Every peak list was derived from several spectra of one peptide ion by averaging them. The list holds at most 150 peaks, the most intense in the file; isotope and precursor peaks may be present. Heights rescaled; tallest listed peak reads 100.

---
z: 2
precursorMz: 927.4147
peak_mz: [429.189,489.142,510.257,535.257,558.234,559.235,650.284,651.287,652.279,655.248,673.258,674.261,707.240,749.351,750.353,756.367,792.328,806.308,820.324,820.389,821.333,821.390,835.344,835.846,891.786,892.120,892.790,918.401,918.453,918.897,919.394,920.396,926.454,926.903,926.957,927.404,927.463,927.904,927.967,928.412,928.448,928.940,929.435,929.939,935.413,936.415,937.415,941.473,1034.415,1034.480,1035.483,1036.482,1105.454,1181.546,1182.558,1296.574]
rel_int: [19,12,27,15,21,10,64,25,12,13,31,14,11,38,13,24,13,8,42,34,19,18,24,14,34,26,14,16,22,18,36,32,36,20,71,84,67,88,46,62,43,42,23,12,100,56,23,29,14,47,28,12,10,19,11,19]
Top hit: AIEDEDFVDAVDC[+57.0215]LSR
Confidence: 99%
Close rivals: none
Modified residues: carbamidomethylation on C13
Elemental formula: C77H120N20O31S
Theoretical neutral mass: 1852.8149 Da
Bond coverage: 10 of 15
Order not fixed by the main ion series: A1-I2, E3-D4, C13-R16
Peak labels: 535.257 is y4 | 650.284 is y5 +D | 749.351 is y6 +V | 820.389 is y7 +A | 935.413 is y8 +D | 1034.480 is y9 +V | 1181.546 is y10 +F | 1296.574 is y11 +D | 835.344 is y14 2+ +EDE | 429.189 is b4 | 558.234 is b5 +E | 673.258 is b6 +D | 820.324 is b7 +F | 919.394 is b8 +V | 1034.415 is b9 +D | 1105.454 is b10 +A | 655.248 is b6-H2O | 792.328 is a7 | 918.401 is precursor-H2O 2+ | 927.404 is precursor 2+ | 489.142 is int EDED | 559.235 is b5 M+1 | 651.287 is y5 M+1 | 652.279 is y5 M+2 | 674.261 is b6 M+1 | 750.353 is y6 M+1 | 821.333 is b7 M+1 | 821.390 is y7 M+1 | 835.846 is y14 2+ M+1 | 918.897 is precursor-H2O 2+ M+1 | 920.396 is b8 M+1 | 927.904 is precursor 2+ M+1 | 928.412 is precursor 2+ M+2 | 936.415 is y8 M+1 | 937.415 is y8 M+2 | 1035.483 is y9 M+1 | 1036.482 is y9 M+2 | 1182.558 is y10 M+1

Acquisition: Organism(s): Zea mays. The data were collected using CID fragmentation.